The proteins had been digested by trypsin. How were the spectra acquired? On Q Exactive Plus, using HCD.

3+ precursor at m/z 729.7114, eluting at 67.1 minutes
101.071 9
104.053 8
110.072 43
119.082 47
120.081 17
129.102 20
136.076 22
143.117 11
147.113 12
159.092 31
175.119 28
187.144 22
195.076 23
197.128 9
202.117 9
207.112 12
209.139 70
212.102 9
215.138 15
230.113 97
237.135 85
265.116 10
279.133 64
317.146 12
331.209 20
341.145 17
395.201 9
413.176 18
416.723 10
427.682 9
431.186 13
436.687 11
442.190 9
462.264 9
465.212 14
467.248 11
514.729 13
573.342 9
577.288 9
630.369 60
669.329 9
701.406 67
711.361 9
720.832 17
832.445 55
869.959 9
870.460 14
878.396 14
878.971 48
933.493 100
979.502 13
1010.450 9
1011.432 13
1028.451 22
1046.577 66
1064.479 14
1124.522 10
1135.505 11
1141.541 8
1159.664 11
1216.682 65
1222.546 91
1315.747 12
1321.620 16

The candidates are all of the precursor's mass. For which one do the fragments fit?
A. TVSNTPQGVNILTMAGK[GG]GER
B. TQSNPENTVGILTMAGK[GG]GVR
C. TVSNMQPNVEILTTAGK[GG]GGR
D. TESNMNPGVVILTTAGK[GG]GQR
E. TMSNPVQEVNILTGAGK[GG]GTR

Select B (TQSNPENTVGILTMAGK[GG]GVR). Matched b and y ions: 1 for A, 20 for B, 3 for C, 1 for D and 1 for E.

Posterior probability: 99%
Peak annotations: 101.07 [Q immonium]; 104.05 [M immonium]; 175.12 [y1]; 187.14 [LT-CO internal]; 197.13 [LT-H2O internal]; 202.12 [a2]; 212.10 [b2-H2O]; 215.14 [LT internal]; 230.11 [b2]; 317.15 [b3]; 331.21 [y3]; 341.15 [NPE internal]; 413.18 [b4-H2O]; 416.72 [y7^2]; 431.19 [b4]; 442.19 [PENT internal]; 467.25 [y8^2]; 573.34 [y4]; 630.37 [y5]; 701.41 [y6]; 832.45 [y7]; 869.96 [y16-H2O^2]; 870.46 [y16-NH3^2]; 878.97 [y16^2]; 933.49 [y8]; 979.50 [y18^2]; 1010.45 [b10-H2O]; 1011.43 [b10-NH3]; 1028.45 [b10]; 1046.58 [y9]; 1124.52 [b11-NH3]; 1141.54 [b11]; 1159.66 [y10]; 1216.68 [y11]; 1315.75 [y12]